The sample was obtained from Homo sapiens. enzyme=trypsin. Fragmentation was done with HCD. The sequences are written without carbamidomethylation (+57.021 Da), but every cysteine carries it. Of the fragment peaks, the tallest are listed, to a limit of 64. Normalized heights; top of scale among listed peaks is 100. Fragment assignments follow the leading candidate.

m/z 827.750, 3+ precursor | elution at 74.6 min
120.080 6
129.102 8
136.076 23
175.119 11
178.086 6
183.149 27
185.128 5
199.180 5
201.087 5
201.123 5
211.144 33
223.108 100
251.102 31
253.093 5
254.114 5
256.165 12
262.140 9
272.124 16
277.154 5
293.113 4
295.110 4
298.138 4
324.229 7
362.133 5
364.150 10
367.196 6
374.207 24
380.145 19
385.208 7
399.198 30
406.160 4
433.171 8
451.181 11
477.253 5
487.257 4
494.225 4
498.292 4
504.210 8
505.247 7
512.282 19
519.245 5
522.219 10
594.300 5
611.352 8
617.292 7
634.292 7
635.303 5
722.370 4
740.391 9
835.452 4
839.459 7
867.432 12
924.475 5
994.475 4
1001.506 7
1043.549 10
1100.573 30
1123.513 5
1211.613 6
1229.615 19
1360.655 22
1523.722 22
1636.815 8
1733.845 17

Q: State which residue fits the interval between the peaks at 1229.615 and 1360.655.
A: They sit 131.040 apart, and that matches methionine (M) (residue mass 131.040).

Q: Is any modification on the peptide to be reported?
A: No, there is none to report.

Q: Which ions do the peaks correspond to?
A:
mz,ion
262.140,y2
399.198,y3
512.282,y4
611.352,y5
740.391,y6
839.459,y7
1043.549,y9
1100.573,y10
1229.615,y11
1360.655,y12
1523.722,y13
1636.815,y14
1733.845,y15
867.432,y15(2+)
251.102,b2
380.145,b3
451.181,b4
522.219,b5
635.303,b6
129.102,y1-H2O
1211.613,y11-H2O
362.133,b3-H2O
433.171,b4-H2O
504.210,b5-H2O
617.292,b6-H2O
223.108,a2
494.225,a5
183.149,int LP-CO
185.128,int AL
201.087,int EA
211.144,int LP
253.093,int HD
254.114,int EAA-H2O
256.165,int AAL
272.124,int EAA
277.154,int LY
293.113,int YE
295.110,int YM
324.229,int LLP
364.150,int YEA
374.207,int PLY
385.208,int EAAL
505.247,int PLYM
634.292,int PLYME
120.080,Imm-F
136.076,Imm-Y

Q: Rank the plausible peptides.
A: SYEAALLPLYMEGGFVEVIHDK 0.99

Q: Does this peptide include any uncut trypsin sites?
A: No.

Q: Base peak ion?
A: m/z 223.108 is identified as a2, representing the first 2 residues (SY), charge 1+, minus CO.

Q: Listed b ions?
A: b2, b3, b4, b5 and b6.

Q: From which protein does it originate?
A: Protein THEMIS (THEMIS, Q8N1K5), residues 420 to 441.